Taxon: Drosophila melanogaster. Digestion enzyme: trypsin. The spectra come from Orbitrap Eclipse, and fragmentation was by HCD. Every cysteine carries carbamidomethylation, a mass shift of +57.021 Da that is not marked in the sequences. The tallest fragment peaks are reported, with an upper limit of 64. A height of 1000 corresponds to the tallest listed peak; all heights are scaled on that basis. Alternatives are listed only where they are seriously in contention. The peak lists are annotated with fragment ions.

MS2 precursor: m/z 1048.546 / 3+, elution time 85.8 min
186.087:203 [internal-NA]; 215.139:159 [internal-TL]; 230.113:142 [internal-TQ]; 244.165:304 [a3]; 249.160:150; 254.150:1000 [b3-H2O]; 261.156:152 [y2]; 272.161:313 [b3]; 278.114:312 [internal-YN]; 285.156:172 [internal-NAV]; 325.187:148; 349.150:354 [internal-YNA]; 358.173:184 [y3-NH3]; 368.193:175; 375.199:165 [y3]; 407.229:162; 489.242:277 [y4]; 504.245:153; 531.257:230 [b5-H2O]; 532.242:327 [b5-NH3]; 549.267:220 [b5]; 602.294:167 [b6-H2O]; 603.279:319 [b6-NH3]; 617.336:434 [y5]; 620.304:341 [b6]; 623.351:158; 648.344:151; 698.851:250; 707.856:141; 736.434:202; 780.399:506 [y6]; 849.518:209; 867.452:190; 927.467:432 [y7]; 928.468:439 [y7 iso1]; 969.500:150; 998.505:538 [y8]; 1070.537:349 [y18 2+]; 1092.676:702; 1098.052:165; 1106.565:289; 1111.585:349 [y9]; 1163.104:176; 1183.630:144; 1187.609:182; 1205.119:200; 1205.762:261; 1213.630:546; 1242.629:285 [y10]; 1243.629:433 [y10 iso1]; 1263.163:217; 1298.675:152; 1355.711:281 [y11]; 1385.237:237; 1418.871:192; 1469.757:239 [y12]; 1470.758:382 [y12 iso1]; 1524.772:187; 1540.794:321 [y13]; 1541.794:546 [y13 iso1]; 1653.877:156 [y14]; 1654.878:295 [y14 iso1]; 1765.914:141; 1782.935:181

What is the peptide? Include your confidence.
ASLYNAVTLAETQQLANLMLAFYKNNKN
Assignment confidence: very strong, 99%